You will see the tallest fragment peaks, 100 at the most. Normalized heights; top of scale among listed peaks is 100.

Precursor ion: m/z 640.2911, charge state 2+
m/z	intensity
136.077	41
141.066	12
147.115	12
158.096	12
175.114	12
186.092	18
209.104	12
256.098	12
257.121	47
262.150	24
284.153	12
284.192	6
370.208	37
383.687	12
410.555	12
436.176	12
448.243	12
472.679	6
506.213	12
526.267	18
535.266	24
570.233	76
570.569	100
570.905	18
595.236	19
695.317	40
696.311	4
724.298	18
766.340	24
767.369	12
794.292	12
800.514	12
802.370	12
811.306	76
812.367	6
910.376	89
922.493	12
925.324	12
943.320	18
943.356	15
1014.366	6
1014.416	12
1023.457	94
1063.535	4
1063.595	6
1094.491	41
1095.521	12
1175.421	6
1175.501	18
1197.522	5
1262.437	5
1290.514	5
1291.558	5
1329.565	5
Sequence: NAAIVSEC(cam)C(cam)QK, probability 99%
PTMs: carbamidomethylation on C8 and carbamidomethylation on C9 | Formula: C50H86N16O19S2 | Calculated monoisotopic mass: 1278.5697 Da | Mass error: -1.6 ppm | Explained intensity: 37% | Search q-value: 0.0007
Peak labels: y1 147.115, b3 257.121, b4 370.208, y4 595.236, y6-NH3 794.292, y6 811.306, y7 910.376, y8 1023.457, y9 1094.491

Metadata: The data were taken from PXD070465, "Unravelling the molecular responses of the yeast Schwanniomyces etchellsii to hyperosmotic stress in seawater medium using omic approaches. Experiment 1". Sample conditions: organism: Schwanniomyces etchellsii; strain: CECT 11406; material: yeast cells. Proteins were subjected to digestion with trypsin. MS used: TripleTOF 6600+.